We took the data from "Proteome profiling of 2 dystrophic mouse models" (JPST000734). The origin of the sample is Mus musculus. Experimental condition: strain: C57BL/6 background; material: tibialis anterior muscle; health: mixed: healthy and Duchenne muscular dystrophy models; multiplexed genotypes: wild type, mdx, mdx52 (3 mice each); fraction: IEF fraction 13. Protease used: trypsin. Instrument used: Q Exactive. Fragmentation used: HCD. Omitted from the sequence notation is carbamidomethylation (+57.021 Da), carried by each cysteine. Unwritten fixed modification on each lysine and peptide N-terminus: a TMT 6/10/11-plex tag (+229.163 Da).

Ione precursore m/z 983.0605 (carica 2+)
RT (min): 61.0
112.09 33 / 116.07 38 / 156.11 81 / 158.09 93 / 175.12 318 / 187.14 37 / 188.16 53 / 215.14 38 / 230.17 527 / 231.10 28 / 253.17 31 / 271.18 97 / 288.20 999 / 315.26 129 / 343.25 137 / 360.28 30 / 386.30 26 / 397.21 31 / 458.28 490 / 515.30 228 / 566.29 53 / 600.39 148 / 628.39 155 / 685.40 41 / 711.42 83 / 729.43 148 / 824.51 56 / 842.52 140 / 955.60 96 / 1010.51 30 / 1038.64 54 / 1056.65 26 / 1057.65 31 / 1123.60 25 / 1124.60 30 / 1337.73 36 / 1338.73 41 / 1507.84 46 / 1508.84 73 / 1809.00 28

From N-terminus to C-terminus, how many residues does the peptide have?
Peptide length = 15 residues.

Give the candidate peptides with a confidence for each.
LDGITLLTLTEYDLR
Confidence: firm, 99%

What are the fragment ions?
112.09 = R-NH3 immonium, 158.09 = y(1)-NH3, 175.12 = y(1), 187.14 = internal IT-CO, 215.14 = internal IT, 230.17 = cleaved tag, 231.10 = internal TE, 271.18 = y(2)-NH3, 288.20 = y(2), 315.26 = a(1), 343.25 = b(1), 458.28 = b(2), 515.30 = b(3), 566.29 = y(4), 600.39 = a(4), 628.39 = b(4), 711.42 = b(5)-H2O, 729.43 = b(5), 824.51 = b(6)-H2O, 842.52 = b(6), 955.60 = b(7), 1010.51 = y(8), 1038.64 = b(8)-H2O, 1056.65 = b(8), 1057.65 = b(8) 13C, 1123.60 = y(9), 1124.60 = y(9) 13C, 1337.73 = y(11), 1338.73 = y(11) 13C, 1507.84 = y(13), 1508.84 = y(13) 13C